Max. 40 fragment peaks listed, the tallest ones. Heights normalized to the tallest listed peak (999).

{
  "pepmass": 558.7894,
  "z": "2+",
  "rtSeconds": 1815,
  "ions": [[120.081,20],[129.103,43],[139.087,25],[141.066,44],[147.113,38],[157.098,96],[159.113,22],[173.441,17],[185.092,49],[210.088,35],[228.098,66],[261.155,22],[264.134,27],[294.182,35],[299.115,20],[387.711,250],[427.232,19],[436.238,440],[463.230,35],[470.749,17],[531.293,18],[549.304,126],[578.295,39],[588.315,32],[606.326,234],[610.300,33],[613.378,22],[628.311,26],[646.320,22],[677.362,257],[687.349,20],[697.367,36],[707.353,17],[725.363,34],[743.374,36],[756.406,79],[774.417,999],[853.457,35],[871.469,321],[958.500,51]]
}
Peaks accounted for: [(147.11, "y1"), (294.18, "y2"), (549.30, "y5"), (606.33, "y6"), (677.36, "y7"), (774.42, "y8"), (387.71, "y8++"), (871.47, "y9"), (436.24, "y9++"), (958.50, "y10"), (129.10, "y1-H2O"), (531.29, "y5-H2O"), (588.32, "y6-H2O"), (756.41, "y8-H2O"), (853.46, "y9-H2O"), (427.23, "y9-H2O++"), (470.75, "y10-H2O++"), (141.07, "b2-H2O"), (228.10, "b3-H2O"), (157.10, "internal-SP-CO"), (185.09, "internal-SP"), (120.08, "imm. F")]
Plausible peptides:
  GTSPPAGPGTFK	99%
Formula: C50H77N13O16
Calculated mass: 1115.5611 Da
Precursor error: +2.8 ppm
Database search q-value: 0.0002
Protein: Atrophin-1 (ATN1, P54259)
Position in protein: 675-686
Precursor neutral mass: 1115.564 Da

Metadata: This sample is of Homo sapiens origin. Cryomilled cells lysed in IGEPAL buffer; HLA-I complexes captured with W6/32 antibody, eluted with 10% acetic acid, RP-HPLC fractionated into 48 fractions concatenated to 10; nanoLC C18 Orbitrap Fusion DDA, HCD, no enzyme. The peptides were analyzed without enzymatic digestion. Instrument = Orbitrap Fusion.